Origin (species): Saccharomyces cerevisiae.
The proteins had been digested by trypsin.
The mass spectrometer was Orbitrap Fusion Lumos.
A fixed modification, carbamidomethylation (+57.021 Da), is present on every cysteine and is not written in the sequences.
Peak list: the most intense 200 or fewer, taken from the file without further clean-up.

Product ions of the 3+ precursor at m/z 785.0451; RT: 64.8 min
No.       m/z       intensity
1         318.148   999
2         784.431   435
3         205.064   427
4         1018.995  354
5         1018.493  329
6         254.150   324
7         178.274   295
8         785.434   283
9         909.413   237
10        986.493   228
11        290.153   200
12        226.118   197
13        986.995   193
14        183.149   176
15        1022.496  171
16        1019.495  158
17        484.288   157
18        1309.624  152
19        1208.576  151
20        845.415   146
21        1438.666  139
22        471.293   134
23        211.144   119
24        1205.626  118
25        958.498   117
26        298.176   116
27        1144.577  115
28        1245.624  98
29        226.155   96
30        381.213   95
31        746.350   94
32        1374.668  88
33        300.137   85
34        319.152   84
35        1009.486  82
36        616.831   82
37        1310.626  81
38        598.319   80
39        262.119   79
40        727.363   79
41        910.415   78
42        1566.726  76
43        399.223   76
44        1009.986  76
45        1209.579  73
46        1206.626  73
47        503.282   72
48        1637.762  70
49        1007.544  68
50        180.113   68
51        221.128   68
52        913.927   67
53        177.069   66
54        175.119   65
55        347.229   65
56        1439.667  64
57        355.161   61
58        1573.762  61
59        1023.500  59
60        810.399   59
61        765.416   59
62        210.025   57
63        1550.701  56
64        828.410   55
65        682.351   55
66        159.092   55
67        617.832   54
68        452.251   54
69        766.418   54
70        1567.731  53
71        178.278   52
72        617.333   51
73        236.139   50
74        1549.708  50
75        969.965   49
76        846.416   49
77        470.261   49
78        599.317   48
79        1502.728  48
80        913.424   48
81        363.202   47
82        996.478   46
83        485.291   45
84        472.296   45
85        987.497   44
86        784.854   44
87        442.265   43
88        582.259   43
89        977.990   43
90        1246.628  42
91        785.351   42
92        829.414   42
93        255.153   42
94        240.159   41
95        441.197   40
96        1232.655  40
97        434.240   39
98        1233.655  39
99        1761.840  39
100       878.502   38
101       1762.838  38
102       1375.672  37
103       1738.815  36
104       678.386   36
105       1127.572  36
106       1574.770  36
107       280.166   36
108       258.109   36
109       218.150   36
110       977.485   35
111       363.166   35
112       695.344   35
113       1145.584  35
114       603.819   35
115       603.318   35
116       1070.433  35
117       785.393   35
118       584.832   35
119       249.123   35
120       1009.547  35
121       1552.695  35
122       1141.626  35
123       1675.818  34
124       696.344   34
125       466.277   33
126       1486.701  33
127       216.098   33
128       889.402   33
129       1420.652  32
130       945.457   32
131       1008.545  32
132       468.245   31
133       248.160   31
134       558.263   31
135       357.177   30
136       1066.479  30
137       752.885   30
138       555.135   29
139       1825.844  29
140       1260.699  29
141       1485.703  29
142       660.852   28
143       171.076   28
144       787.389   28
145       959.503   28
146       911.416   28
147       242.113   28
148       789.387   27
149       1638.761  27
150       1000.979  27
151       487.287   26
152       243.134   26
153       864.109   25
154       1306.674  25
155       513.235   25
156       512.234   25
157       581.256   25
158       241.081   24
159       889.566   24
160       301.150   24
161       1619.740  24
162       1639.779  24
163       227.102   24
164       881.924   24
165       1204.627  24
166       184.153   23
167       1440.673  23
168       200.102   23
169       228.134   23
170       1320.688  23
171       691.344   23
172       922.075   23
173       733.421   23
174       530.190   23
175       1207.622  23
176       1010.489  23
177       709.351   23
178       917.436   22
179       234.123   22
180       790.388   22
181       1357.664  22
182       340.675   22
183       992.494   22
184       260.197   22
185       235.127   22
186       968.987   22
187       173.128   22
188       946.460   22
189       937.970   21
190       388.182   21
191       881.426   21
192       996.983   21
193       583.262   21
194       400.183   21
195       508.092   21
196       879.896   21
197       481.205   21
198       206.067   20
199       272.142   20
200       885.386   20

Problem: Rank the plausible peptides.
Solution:
- M[Oxidation]GIPLSTAQETWLYM[Oxidation]DHSIK - almost certain

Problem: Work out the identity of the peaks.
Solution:
260.197	y2
347.229	y3
484.288	y4
746.350	y6
909.413	y7
1022.496	y8
1208.576	y9
1309.624	y10
1438.666	y11
1566.726	y12
1637.762	y13
1738.815	y14
1825.844	y15
913.424	y15++
969.965	y16++
1018.493	y17++
205.064	b2
318.148	b3
466.277	y4-H2O
682.351	y6-CH4SO
845.415	y7-CH4SO
958.498	y8-CH4SO
1144.577	y9-CH4SO
1245.624	y10-CH4SO
1374.668	y11-CH4SO
1420.652	y11-H2O
1502.728	y12-CH4SO
1549.708	y12-NH3
1573.762	y13-CH4SO
1619.740	y13-H2O
1761.840	y15-CH4SO
881.426	y15-CH4SO++
937.970	y16-CH4SO++
986.493	y17-CH4SO++
1009.486	y17-H2O++
254.150	b3-CH4SO
300.137	b3-H2O
177.069	a2
290.153	a3
183.149	IP-CO internal
200.102	AQ internal
211.144	IP internal
258.109	QE internal
280.166	PLS-H2O internal
298.176	PLS internal
301.150	TAQ internal
388.182	STAQ internal
399.223	PLST internal
470.261	PLSTA internal
598.319	PLSTAQ internal
159.092	imm. W
184.153	IP-CO internal iso1
206.067	b2 iso1
255.153	b3-CH4SO iso1
319.152	b3 iso1
485.291	y4 iso1
846.416	y7-CH4SO iso1
881.924	y15-CH4SO++ iso1
910.415	y7 iso1
911.416	y7 iso2
913.927	y15++ iso1
959.503	y8-CH4SO iso1
986.995	y17-CH4SO++ iso1
987.497	y17-CH4SO++ iso2
1009.986	y17-H2O++ iso1
1010.489	y17-H2O++ iso2
1018.995	y17++ iso1
1019.495	y17++ iso2
1023.500	y8 iso1
1145.584	y9-CH4SO iso1
1209.579	y9 iso1
1246.628	y10-CH4SO iso1
1310.626	y10 iso1
1375.672	y11-CH4SO iso1
1439.667	y11 iso1
1440.673	y11 iso2
1550.701	y12-NH3 iso1
1567.731	y12 iso1
1574.770	y13-CH4SO iso1
1638.761	y13 iso1
1762.838	y15-CH4SO iso1

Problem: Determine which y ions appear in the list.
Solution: y2, y3, y4, y6, y7, y8, y9, y10, y11, y12, y13, y14, y15, y16 and y17.

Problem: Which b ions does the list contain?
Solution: b2 and b3.

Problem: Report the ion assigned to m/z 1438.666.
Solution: mz=1438.666; ion=y11; description=the last 11 residues (ETWLYMDHSIK), charge 1+